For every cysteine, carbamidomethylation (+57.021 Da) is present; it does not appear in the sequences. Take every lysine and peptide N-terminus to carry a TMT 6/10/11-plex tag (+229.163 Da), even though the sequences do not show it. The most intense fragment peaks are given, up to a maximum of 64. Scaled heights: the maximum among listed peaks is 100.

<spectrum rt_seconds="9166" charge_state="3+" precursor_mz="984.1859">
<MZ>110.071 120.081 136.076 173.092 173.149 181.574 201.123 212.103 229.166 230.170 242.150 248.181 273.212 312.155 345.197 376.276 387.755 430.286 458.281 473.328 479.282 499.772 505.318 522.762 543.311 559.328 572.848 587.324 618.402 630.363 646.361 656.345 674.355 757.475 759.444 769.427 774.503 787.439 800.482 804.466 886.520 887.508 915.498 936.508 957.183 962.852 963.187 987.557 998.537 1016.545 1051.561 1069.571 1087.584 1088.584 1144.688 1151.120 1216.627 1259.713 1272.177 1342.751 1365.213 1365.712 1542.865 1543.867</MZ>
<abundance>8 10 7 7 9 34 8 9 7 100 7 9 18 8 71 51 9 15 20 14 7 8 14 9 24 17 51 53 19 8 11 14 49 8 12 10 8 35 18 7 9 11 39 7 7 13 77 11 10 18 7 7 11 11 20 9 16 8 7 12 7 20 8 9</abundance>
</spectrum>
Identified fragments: y1+ +K at 376.276 | y2+ +E at 505.318 | y3+ +L at 618.402 | y4+ +R at 774.503 | y4++ at 387.755 | y7+ +LQE at 1144.688 | y7++ at 572.848 | y8+ +D at 1259.713 | y8++ at 630.363 | b1+ +D at 345.197 | b2+ +L at 458.281 | b3+ +E at 587.324 | b4+ +S at 674.355 | b5+ +L at 787.439 | b6+ +Q at 915.498 | b7+ +T at 1016.545 | b8+ +A at 1087.584 | b9+ +E at 1216.627 | y4-NH3+ at 757.475 | y5-NH3+ at 886.520 | y9-CH4SO+ at 1342.751 | y11-CH4SO+ at 1542.865 | b4-H2O+ at 656.345 | b5-H2O+ at 769.427 | b7-H2O+ at 998.537 | b8-H2O+ at 1069.571 | a2+ at 430.286 | a3+ at 559.328 | a4+ at 646.361 | a5+ at 759.444 | a6+ at 887.508 | p-CH4SO+++ at 962.852 | internal-TA at 173.092 | internal-SL at 201.123 | internal-LQ at 242.150 | intact tag at 230.170 | b8+ M+1 at 1088.584 | y11-CH4SO+ M+1 at 1543.867
Proposed peptide: DLESLQTAEQSLM(ox)DLQERLEK (0.99)
Mods: oxidation on M13; Elemental formula: C119[13C]8H214N30[15N]2O45S; Theoretical neutral mass: 2949.5371 Da; Mass error: -0.4 ppm; Species: Mus musculus; Stretches of unproven order: Q10-M13, L15-E17

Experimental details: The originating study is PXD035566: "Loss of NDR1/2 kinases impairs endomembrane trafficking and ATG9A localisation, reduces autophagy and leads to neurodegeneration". Species sampled: Mus musculus. Experimental condition: strain: C57BL/6J background; material: hippocampus; time: postnatal day 20; extract: total proteome (phospho-enrichment flow-through), high-pH reversed-phase fraction; tmt mix: 5 control and 5 Ndr1/2 double knockout hippocampi; fraction: high-pH fraction 4. Proteins were cut into peptides with trypsin. Spectra from Orbitrap Eclipse, fragmentation method HCD.